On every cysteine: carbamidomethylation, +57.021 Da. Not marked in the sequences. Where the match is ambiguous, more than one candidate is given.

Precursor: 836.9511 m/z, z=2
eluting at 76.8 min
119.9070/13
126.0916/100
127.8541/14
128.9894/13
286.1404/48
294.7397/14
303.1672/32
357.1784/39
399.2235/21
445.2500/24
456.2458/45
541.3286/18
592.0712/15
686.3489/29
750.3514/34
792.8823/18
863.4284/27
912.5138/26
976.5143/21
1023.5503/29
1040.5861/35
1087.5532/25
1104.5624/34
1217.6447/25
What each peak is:
  750.3514 y6
  863.4284 y7
  976.5143 y8
  1104.5624 y9
  1217.6447 y10
  286.1404 b3
  456.2458 b4
  686.3489 y6-CH4SO
  912.5138 y8-CH4SO
  1087.5532 y9-NH3
  357.1784 int. ADK(+42.01)
  399.2235 int. DK(+42.01)I
  126.0916 Imm-K(ac)-NH3
Sequences that fit:
#1 VADK(+42.01)IQLINNM(+15.99)LDK - 0.90
Molecular formula: C72H125N19O24S
Intensity explained: 68%
Bonds covered: 6 of 13
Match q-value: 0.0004
Measured neutral mass: 1671.888 Da
Residues whose order the peaks leave open: V1-D3, N9-K14

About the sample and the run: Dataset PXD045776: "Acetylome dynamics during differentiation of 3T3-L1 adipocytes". Sample species: Mus musculus. The study follows how protein lysine acetylation changes during differentiation of mouse 3T3-L1 preadipocytes into mature adipocytes. Cells were sampled at the start of differentiation (day 0), an intermediate stage (day 5) and a terminal stage (day 10) in triplicate, and acetylated peptides were enriched and quantified label-free. Recorded for this sample: strain: 3T3-L1; material: differentiating adipocyte cells; extract: acetyl-lysine peptide immunoaffinity enrichment. Proteolysis was carried out with trypsin. Data were collected on Q Exactive HF.